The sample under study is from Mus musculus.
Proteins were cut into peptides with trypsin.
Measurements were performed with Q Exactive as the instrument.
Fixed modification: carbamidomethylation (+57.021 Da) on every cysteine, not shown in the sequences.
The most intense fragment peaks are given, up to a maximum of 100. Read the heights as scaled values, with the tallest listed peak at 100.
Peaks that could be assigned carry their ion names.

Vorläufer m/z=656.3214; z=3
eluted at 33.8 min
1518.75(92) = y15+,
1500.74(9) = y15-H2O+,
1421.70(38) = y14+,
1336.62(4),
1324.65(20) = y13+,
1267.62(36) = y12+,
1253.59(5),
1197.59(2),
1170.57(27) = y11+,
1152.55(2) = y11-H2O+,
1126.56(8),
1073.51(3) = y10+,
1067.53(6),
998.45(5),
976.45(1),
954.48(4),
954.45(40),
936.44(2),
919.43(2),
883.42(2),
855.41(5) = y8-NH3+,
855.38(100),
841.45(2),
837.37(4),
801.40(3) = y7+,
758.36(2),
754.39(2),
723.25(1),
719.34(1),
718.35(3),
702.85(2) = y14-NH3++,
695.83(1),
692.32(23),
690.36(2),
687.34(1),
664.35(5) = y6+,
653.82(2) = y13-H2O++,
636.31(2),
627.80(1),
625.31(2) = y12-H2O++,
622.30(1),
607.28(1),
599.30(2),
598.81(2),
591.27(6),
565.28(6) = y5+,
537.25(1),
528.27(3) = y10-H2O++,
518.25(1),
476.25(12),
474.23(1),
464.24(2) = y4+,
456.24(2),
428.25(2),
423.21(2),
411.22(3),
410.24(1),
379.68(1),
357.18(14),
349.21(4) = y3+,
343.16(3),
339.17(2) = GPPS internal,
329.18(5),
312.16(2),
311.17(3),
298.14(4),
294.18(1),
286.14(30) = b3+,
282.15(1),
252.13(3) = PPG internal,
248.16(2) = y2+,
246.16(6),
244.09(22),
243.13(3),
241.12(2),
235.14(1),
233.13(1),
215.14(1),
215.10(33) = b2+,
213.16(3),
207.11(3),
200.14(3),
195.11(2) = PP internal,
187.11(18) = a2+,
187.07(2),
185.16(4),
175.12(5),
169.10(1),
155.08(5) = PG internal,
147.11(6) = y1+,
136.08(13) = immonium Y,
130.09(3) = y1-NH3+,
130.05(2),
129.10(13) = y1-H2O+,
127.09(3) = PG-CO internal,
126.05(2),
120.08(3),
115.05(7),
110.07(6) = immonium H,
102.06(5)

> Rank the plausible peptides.
DVAYPPGPPSNAHVTDTTK (99%)
Probable co-eluting peptide: GGELVYTDTEAR [z=2] - b2+ 115.05, y1+ 175.12, b3+ 244.09, y2+ 246.16, b4+ 357.18, b5+ 456.24, y4+ 476.25, y5+ 591.27, y6+ 692.32, y7+ 855.38, y8+ 954.45, y9+ 1067.53, y11+ 1253.59